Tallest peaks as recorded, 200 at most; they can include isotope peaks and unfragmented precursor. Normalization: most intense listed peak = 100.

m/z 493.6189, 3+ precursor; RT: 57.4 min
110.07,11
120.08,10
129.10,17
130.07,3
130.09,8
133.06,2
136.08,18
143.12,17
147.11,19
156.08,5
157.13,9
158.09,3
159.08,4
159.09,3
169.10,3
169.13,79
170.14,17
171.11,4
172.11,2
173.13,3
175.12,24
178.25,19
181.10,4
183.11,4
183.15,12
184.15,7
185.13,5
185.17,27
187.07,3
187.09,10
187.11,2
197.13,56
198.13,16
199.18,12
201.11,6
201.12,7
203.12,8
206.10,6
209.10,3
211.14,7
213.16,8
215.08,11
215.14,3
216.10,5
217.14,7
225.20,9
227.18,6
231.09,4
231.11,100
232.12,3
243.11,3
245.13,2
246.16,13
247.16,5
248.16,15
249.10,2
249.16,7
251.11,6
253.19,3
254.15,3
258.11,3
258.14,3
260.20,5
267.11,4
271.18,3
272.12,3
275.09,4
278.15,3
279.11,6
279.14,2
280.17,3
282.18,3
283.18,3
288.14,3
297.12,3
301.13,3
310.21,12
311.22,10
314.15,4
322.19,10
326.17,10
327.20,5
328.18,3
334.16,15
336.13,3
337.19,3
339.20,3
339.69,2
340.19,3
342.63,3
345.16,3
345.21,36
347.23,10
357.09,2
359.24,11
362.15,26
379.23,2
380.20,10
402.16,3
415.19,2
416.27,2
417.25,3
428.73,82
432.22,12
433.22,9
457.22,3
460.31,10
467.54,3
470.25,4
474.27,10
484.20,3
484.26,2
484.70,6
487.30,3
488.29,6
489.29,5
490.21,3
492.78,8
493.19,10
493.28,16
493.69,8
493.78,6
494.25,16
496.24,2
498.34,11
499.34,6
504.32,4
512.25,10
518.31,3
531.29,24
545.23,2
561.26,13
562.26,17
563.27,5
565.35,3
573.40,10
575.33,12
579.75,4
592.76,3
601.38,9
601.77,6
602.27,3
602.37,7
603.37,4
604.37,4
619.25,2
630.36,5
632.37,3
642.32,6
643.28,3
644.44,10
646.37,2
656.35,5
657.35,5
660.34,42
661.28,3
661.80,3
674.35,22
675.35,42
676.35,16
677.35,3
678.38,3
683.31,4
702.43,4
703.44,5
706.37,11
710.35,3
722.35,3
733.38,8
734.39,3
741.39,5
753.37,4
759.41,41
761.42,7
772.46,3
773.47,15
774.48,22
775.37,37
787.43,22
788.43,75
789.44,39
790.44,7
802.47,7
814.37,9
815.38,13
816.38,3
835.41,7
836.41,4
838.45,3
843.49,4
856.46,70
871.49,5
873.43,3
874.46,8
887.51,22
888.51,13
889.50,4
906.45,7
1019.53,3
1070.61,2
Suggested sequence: LAHPVGMEALIVTK [0.90]
Modified residues: none; Monoisotopic mass: 1477.8327 Da; Precursor mass error: +1.5 ppm; Intensity explained: 10%; Cleavages seen: 11 of 13; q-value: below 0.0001
What each peak is:
- 147.11: y1
- 129.10: y1-H2O
- 248.16: y2
- 773.47: y7
- 575.33: b6
- 110.07: imm H
- 706.37: b7
- 460.31: y4
- 322.19: b3
- 573.40: y5
- 644.44: y6
- 347.23: y3
- 157.13: a2
- 130.09: y1-NH3
- 906.45: b9
- 835.41: b8
- 185.13: b2
- 518.31: b5
- 1019.53: b10
- 678.38: a7

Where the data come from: This sample is of Moorella thermoacetica ATCC 39073 origin. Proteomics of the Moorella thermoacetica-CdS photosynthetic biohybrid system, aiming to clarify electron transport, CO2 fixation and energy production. The sample: strain: ATCC 39073. Peptides were produced with trypsin as the protease. Note that the data were acquired on Orbitrap Fusion Lumos with HCD fragmentation.